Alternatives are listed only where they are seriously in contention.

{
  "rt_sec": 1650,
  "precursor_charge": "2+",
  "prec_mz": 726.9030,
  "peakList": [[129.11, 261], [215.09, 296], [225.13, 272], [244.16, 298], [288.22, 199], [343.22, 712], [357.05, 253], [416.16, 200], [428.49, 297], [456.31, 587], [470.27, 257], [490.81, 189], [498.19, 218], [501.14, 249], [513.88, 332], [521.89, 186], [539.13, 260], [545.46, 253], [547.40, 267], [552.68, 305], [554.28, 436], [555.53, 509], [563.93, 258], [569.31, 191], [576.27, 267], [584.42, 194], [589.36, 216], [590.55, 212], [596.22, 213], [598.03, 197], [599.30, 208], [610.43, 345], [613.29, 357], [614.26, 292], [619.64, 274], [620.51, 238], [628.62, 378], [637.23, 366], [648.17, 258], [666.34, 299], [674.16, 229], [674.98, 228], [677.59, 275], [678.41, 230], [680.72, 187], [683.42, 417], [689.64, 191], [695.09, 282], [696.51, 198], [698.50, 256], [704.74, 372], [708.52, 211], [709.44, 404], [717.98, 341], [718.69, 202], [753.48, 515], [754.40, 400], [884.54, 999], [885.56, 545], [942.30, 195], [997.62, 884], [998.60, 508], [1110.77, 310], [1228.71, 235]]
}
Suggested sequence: VDQIIMAKPAGGPR
Estimated confidence: near certain, 99%
Mods: none | Chemical formula: C63H109N19O18S | Mass error: -0.3 ppm | Explained intensity: 35% | Backbone bonds with an ion: 7 of 13 | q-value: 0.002 | Protein's organism: Arabidopsis thaliana | Observed mass: 1451.791 Da
Peak assignments:
| m/z | ion |
|---|---|
| 215.09 | b2 |
| 343.22 | b3 |
| 456.31 | b4 |
| 554.28 | y6 |
| 569.31 | b5 |
| 677.59 | y13^2 |
| 683.42 | b6-17 |
| 717.98 | p-18^2 |
| 753.48 | y8 |
| 884.54 | y9 |
| 885.56 | y9 13C |
| 997.62 | y10 |
| 998.60 | y10 13C |
| 1110.77 | y11 |

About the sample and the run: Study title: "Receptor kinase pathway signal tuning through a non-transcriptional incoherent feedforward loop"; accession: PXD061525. Species sampled: Arabidopsis thaliana. Sample conditions: treatment: mock; material: seedlings; time: 2 h treatment; extract: anti-GFP immunoprecipitate, MAKR5 gel band 60-100 kDa. Enzyme: trypsin. Mass spectrometer used: Orbitrap Fusion. The fragment scans are low resolution (about ±0.5 m/z).